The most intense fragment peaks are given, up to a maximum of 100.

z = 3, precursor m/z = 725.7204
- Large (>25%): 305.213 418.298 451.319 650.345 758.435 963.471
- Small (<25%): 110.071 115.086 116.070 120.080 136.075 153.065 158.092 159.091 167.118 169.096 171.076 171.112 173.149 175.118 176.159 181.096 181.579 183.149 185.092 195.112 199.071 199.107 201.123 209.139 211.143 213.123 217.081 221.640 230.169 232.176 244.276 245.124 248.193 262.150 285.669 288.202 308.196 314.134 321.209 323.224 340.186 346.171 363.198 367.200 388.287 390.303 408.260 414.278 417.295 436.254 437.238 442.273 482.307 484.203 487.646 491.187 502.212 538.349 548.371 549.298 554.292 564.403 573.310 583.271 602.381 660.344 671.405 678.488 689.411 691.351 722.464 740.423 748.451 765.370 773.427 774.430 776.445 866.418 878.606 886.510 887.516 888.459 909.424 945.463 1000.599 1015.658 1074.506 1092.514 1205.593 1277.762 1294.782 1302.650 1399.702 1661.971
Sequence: (+304.21)-LPSSSPPLEPTDTSVTSR
Est. probability: 0.99
Runners-up: none
Elemental formula: C87[13C]7H156N22[15N]2O34; Theoretical neutral mass: 2174.1391 Da; Precursor mass error: +0.1 ppm; Protein: Proliferation marker protein Ki-67 (Mki67, E9PVX6); Position in protein: 2421-2438; Stretches of unproven order: P2-S3, S14-V15
Peaks accounted for: 158.092 (y1-NH3), 167.118 (int PP-CO), 171.112 (int PT-CO), 175.118 (y1), 181.096 (int PT-H2O), 183.149 (int PL-CO), 185.092 (int PS), 195.112 (int PP), 199.071 (int TD-H2O), 199.107 (int PT), 201.123 (int VT), 211.143 (int PL), 217.081 (int TD), 245.124 (y2-NH3), 262.150 (y2), 305.213 (tag ion), 308.196 (int PPL), 314.134 (int PTD), 340.186 (int PLE), 346.171 (y3-NH3), 363.198 (y3), 390.303 (a1), 418.298 (b1), 437.238 (int PPLE), 502.212 (int PTDTS), 549.298 (y5), 602.381 (b3), 650.345 (y6), 671.405 (b4-H2O), 689.411 (b4), 691.351 (y13-H2O^2), 748.451 (a5), 758.435 (b5-H2O), 765.370 (y7), 776.445 (b5), 866.418 (y8), 945.463 (y9-H2O), 963.471 (y9), 1074.506 (y10-H2O), 1092.514 (y10), 1205.593 (y11), 1302.650 (y12), 1399.702 (y13)

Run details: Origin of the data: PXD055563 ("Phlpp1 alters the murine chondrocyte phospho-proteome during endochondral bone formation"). The sample was taken from Mus musculus. The sample: material: chondrocytes; extract: total protein (unenriched); fraction: 12. The proteins underwent trypsin digestion. Analysis was carried out on Orbitrap Fusion Lumos.